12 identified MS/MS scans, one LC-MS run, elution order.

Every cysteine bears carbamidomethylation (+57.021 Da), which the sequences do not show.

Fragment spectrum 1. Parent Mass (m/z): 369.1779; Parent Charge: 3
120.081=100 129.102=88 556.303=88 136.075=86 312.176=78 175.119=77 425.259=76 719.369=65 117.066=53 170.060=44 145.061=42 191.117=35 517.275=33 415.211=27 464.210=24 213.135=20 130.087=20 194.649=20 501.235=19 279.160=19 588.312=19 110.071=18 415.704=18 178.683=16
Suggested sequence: SGNQYMLHR
Estimated confidence: near certain
Other contenders: -
Precursor mass error: -1.4 ppm
Explained intensity: 59%
Source protein: Kininogen-1 (Kng1, O08677)
Residues: 50-58
Species: Mus musculus
Annotated peaks: 175.119 y1; 312.176 y2; 425.259 y3; 213.135 y3²⁺; 556.303 y4; 719.369 y5; 145.061 b2; 415.704 y6-NH3²⁺; 501.235 y8-NH3²⁺; 117.066 a2; 110.071 imm(H); 136.075 imm(Y)

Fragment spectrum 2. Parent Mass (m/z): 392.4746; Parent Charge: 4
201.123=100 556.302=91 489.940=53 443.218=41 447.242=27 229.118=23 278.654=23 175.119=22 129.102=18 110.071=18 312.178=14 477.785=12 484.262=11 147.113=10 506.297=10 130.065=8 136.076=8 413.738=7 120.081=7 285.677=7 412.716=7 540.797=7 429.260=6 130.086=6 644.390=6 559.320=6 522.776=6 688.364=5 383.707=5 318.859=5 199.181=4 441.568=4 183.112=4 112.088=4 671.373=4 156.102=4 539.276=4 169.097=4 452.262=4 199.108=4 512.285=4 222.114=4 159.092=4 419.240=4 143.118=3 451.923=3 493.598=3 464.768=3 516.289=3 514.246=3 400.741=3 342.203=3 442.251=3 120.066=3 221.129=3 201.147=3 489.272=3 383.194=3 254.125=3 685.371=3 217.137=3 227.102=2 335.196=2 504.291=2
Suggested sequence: VNRWGPGRPPFRK
Estimated confidence: near certain
Other contenders: -
Precursor mass error: +0.1 ppm
Explained intensity: 39%
Annotated peaks: 147.113 y1; 644.390 y5; 400.741 y6²⁺; 429.260 y7²⁺; 477.785 y8²⁺; 318.859 y8³⁺; 506.297 y9²⁺; 451.923 y11³⁺; 489.940 y12³⁺; 556.302 b4; 278.654 b4²⁺; 129.102 y1-H2O; 130.086 y1-NH3; 539.276 b4-NH3; 112.088 imm(R-NH3); 120.081 imm(F); 159.092 imm(W)

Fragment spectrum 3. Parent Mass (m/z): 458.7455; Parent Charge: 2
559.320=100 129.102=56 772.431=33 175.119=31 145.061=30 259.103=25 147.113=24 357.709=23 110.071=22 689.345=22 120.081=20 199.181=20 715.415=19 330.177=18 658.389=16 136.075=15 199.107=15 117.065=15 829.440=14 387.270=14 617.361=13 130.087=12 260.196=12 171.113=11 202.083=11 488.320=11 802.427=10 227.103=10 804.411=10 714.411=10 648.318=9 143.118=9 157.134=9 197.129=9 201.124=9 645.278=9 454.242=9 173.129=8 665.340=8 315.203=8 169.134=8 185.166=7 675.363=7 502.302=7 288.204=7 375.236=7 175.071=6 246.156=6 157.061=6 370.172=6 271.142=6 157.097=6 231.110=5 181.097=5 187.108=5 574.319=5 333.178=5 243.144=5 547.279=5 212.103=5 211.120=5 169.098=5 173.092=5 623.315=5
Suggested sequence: SGGGVGDVLR
Estimated confidence: near certain
Other contenders: -
Precursor mass error: -1.0 ppm
Explained intensity: 37%
Annotated peaks: 175.119 y1; 288.204 y2; 387.270 y3; 502.302 y4; 559.320 y5; 658.389 y6; 715.415 y7; 772.431 y8; 145.061 b2; 202.083 b3; 259.103 b4; 117.065 a2; 231.110 a4; 271.142 int(GGGV)

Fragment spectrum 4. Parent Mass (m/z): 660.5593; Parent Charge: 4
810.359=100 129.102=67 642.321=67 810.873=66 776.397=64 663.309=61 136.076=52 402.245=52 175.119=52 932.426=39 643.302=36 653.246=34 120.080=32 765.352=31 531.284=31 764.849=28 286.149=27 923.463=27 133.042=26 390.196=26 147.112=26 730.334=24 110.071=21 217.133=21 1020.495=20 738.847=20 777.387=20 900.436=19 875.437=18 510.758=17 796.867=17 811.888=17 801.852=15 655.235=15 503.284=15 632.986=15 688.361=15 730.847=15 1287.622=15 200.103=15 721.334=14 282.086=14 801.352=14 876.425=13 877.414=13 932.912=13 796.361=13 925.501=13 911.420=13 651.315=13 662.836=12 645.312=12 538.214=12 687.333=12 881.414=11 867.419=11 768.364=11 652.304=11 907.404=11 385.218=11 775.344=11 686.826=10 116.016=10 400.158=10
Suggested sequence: GKGQENTGETRVDSCPFICLGGEK
Estimated confidence: very likely
Other contenders: -
Precursor mass error: -1.3 ppm
Explained intensity: 43%
Source protein: Microtubule-associated protein (Map4, E9PZ43)
Residues: 431-454
Species: Mus musculus
Annotated peaks: 147.112 y1; 390.196 y4; 503.284 y5; 663.309 y6; 776.397 y7; 923.463 y8; 510.758 y9²⁺; 686.826 b13²⁺; 730.334 b14²⁺; 810.359 b15²⁺; 932.426 b17²⁺; 129.102 y1-H2O; 645.312 y6-H2O; 810.873 y14-NH3²⁺; 721.334 b14-H2O²⁺; 801.352 b15-H2O²⁺; 801.852 b15-NH3²⁺; 120.080 imm(F); 133.042 imm(C(cam)); 687.333 b13²⁺ iso1

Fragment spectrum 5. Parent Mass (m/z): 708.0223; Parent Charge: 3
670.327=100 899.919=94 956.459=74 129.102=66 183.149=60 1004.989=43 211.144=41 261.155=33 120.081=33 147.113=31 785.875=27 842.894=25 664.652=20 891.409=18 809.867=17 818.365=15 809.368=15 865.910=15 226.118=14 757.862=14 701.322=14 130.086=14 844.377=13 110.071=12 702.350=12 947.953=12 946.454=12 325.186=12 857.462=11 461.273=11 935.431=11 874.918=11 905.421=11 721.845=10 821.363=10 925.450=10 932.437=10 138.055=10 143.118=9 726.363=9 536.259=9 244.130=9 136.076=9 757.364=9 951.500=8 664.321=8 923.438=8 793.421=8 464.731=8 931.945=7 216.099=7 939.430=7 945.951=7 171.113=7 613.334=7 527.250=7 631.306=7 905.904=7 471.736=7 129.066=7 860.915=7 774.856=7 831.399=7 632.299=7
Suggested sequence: IPLNNGAGCRFEGQFSINK
Estimated confidence: near certain
Other contenders: -
Precursor mass error: +1.2 ppm
Explained intensity: 69%
Annotated peaks: 147.113 y1; 261.155 y2; 461.273 y4; 793.421 y7; 721.845 y12²⁺; 757.364 y13²⁺; 785.875 y14²⁺; 842.894 y15²⁺; 899.919 y16²⁺; 956.459 y17²⁺; 1004.989 y18²⁺; 670.327 y18³⁺; 211.144 b2; 757.862 b14²⁺; 831.399 b15²⁺; 874.918 b16²⁺; 129.102 y1-H2O; 130.086 y1-NH3; 244.130 y2-NH3; 891.409 y16-NH3²⁺; 947.953 y17-NH3²⁺; 865.910 b16-H2O²⁺; 183.149 a2; 702.350 prec-NH3³⁺; 129.066 int(GA); 325.186 int(PLN); 120.081 imm(F)

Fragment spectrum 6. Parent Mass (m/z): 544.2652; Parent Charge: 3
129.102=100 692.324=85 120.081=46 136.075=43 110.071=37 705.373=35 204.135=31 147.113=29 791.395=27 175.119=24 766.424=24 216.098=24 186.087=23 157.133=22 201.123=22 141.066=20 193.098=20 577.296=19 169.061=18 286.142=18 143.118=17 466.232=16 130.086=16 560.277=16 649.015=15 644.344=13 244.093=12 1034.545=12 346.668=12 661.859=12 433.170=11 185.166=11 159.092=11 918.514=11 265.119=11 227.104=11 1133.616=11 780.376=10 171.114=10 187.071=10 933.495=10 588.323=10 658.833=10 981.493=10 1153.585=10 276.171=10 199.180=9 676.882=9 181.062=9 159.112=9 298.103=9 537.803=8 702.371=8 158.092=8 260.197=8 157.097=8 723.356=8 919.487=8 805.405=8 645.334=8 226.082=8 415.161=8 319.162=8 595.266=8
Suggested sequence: ANEYSFKVPEFDGK
Estimated confidence: near certain
Other contenders: -
Precursor mass error: +3.8 ppm
Explained intensity: 48%
Annotated peaks: 147.113 y1; 204.135 y2; 319.162 y3; 466.232 y4; 595.266 y5; 692.324 y6; 346.668 y6²⁺; 791.395 y7; 919.487 y8; 1153.585 y10; 577.296 y10²⁺; 658.833 y11²⁺; 723.356 y12²⁺; 780.376 y13²⁺; 186.087 b2; 129.102 y1-H2O; 130.086 y1-NH3; 169.061 b2-NH3; 298.103 b3-NH3; 158.092 a2; 120.081 imm(F); 136.075 imm(Y)

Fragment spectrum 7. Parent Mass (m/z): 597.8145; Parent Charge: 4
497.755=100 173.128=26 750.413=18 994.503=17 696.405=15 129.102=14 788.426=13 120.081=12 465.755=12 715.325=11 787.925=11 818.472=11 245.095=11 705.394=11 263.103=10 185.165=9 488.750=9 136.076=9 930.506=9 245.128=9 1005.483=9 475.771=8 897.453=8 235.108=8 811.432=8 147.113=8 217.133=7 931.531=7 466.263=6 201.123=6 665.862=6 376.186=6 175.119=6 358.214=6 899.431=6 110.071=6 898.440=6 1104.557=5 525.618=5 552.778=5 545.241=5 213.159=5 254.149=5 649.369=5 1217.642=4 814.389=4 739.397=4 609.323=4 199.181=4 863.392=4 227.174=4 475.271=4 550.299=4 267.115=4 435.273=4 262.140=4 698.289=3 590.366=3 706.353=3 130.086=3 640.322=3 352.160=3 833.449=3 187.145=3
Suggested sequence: VKEDENVPFLLVGNKSDLEDK
Estimated confidence: very likely
Other contenders: -
Precursor mass error: +2.9 ppm
Explained intensity: 22%
Annotated peaks: 147.113 y1; 262.140 y2; 1005.483 y9; 1104.557 y10; 552.778 y10²⁺; 1217.642 y11; 609.323 y11²⁺; 665.862 y12²⁺; 739.397 y13²⁺; 787.925 y14²⁺; 525.618 y14³⁺; 715.325 b6; 814.389 b7; 129.102 y1-H2O; 130.086 y1-NH3; 833.449 b15-NH3²⁺; 120.081 imm(F); 788.426 y14²⁺ iso1

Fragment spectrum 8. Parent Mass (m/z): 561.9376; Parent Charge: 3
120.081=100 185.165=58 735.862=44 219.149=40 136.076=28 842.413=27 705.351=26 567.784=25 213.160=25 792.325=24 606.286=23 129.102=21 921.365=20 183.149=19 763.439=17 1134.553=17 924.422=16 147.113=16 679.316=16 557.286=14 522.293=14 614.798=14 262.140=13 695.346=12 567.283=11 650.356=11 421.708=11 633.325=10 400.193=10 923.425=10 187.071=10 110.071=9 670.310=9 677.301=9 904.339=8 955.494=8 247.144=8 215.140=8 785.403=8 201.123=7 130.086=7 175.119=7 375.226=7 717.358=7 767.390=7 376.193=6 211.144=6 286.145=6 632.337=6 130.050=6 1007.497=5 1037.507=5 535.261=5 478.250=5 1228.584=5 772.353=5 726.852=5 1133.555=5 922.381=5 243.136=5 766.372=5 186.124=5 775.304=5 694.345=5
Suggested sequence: (+42.01)-SRNYNDELQFLDK
Estimated confidence: near certain
Other contenders: -
Precursor mass error: +0.6 ppm
Explained intensity: 37%
Source protein: RNA-splicing ligase RtcB homolog (Rtcb, Q99LF4)
Residues: 2-14
Species: Mus musculus
Annotated peaks: 147.113 y1; 262.140 y2; 375.226 y3; 522.293 y4; 650.356 y5; 763.439 y6; 1007.497 y8; 130.050 b1; 400.193 b3; 677.301 b5; 792.325 b6; 921.365 b7; 129.102 y1-H2O; 130.086 y1-NH3; 632.337 y5-H2O; 633.325 y5-NH3; 775.304 b6-NH3; 904.339 b7-NH3; 120.081 imm(F); 136.076 imm(Y)

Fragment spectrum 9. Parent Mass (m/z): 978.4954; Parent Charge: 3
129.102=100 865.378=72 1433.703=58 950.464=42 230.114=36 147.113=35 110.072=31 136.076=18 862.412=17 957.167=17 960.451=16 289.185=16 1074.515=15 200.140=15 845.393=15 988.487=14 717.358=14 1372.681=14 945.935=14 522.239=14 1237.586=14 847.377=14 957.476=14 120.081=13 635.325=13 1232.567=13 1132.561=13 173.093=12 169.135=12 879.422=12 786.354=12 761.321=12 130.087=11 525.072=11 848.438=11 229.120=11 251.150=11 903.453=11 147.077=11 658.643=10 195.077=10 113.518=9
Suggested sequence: KAEEIVNGM(+15.99)IEAAKPVYTQDCPLAAAK
Estimated confidence: very likely
Other contenders: -
Precursor mass error: -1.0 ppm
Explained intensity: 43%
Source protein: Alanine--tRNA ligase, cytoplasmic (Aars1, Q8BGQ7)
Residues: 651-677
Species: Mus musculus
Annotated peaks: 147.113 y1; 289.185 y3; 1074.515 y10; 1237.586 y11; 1433.703 y13; 717.358 y13²⁺; 1132.561 y21²⁺; 200.140 b2; 988.487 b9; 1372.681 b13; 129.102 y1-H2O; 130.087 y1-NH3; 957.167 prec-CH4SO³⁺; 136.076 imm(Y)

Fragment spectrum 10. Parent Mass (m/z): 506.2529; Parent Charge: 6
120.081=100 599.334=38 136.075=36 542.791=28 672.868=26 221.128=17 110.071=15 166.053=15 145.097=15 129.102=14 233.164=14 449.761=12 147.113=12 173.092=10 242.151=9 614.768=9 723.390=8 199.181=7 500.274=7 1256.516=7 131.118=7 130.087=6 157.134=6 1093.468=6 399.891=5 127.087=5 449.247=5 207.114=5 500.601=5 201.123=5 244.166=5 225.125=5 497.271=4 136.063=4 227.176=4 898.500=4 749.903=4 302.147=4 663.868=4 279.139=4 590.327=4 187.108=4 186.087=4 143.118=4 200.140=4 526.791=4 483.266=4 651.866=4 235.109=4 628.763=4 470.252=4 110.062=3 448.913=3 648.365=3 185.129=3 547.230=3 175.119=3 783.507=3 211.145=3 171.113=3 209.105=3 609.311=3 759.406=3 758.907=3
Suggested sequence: LQEGYDHSYYFIATFIADHIRHHAK
Estimated confidence: very likely
Other contenders: -
Precursor mass error: +0.3 ppm
Explained intensity: 71%
Source protein: S-formylglutathione hydrolase (Esd, Q9R0P3)
Residues: 254-278
Species: Mus musculus
Annotated peaks: 147.113 y1; 648.365 y5; 898.500 y7; 449.761 y7²⁺; 542.791 y9²⁺; 599.334 y10²⁺; 399.891 y10³⁺; 672.868 y11²⁺; 448.913 y11³⁺; 723.390 y12²⁺; 758.907 y13²⁺; 242.151 b2; 1093.468 b9; 547.230 b9²⁺; 1256.516 b10; 628.763 b10²⁺; 129.102 y1-H2O; 130.087 y1-NH3; 200.140 y2-H2O; 201.123 y2-NH3; 590.327 y10-H2O²⁺; 663.868 y11-H2O²⁺; 749.903 y13-H2O²⁺; 225.125 b2-NH3; 145.097 int(AT-CO); 157.134 int(IA-CO); 173.092 int(AT); 185.129 int(IA); 209.105 int(HA); 110.071 imm(H); 120.081 imm(F); 136.075 imm(Y); 449.247 y11³⁺ iso1; 759.406 y13²⁺ iso1

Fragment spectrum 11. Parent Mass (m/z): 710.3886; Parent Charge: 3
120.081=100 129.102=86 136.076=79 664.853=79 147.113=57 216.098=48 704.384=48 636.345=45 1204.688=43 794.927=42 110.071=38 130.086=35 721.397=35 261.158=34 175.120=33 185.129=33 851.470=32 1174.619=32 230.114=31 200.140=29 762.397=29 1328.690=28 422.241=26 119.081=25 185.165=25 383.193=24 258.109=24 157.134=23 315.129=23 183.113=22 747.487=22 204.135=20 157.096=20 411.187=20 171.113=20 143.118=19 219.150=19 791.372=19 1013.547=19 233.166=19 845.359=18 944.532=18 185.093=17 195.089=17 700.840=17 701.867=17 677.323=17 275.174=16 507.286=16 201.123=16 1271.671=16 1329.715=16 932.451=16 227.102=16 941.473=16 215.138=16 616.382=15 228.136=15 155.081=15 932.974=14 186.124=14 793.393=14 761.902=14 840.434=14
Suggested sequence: QEGIIFIGPPSSAIRDMGIK
Estimated confidence: very likely
Other contenders: -
Precursor mass error: +4.2 ppm
Explained intensity: 41%
Source protein: Methylcrotonoyl-CoA carboxylase subunit alpha, mitochondrial (Mccc1, Q99MR8)
Residues: 140-159
Species: Mus musculus
Annotated peaks: 147.113 y1; 1174.619 y11; 1271.671 y12; 636.345 y12²⁺; 1328.690 y13; 664.853 y13²⁺; 721.397 y14²⁺; 794.927 y15²⁺; 851.470 y16²⁺; 258.109 b2; 315.129 b3; 129.102 y1-H2O; 130.086 y1-NH3; 411.187 b4-NH3; 230.114 a2; 704.384 prec-H2O³⁺; 120.081 imm(F)

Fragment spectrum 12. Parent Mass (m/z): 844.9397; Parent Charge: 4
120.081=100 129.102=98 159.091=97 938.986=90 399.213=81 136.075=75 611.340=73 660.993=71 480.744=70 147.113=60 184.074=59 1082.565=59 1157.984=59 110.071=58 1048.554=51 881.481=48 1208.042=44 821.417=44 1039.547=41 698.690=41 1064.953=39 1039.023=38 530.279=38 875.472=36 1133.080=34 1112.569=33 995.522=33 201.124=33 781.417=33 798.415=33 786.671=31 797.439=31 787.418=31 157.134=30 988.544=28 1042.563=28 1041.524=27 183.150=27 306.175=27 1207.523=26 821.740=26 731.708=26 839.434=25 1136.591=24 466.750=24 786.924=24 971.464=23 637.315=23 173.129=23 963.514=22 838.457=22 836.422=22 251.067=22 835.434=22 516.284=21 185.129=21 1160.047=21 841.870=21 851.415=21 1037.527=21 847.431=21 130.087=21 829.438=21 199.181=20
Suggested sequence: NPPVILYDEATSSLDSITEETILGAMRDVVK
Estimated confidence: very likely
Other contenders: -
Precursor mass error: +5.2 ppm
Explained intensity: 29%
Source protein: Iron-sulfur clusters transporter ABCB7, mitochondrial (Abcb7, Q61102)
Residues: 626-656
Species: Mus musculus
Annotated peaks: 147.113 y1; 173.129 y3²⁺; 875.472 y8; 988.544 y9; 781.417 y14²⁺; 881.481 y16²⁺; 938.986 y17²⁺; 995.522 y18²⁺; 1082.565 y20²⁺; 1133.080 y21²⁺; 1041.524 b9; 1112.569 b10; 129.102 y1-H2O; 130.087 y1-NH3; 829.438 y15-NH3²⁺; 136.075 imm(Y)

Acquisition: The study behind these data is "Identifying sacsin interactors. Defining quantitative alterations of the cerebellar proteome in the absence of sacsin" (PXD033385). Species listed for the study: Homo sapiens and Mus musculus. Mouse cerebellum lysed in 8 M urea, in-solution trypsin digestion, label-free nLC-ESI-MS/MS on Orbitrap Exploris 480; sacsin immunoprecipitation eluates from differentiated SH-SY5Y cells analysed on Q Exactive HF. Experimental condition: strain: C57BL/6; material: cerebellum; genotype: Sacs knockout; extract: whole tissue lysate (8 M urea); method: Orbitrap Exploris 480. Digestion: trypsin. MS2 fragmentation method: HCD.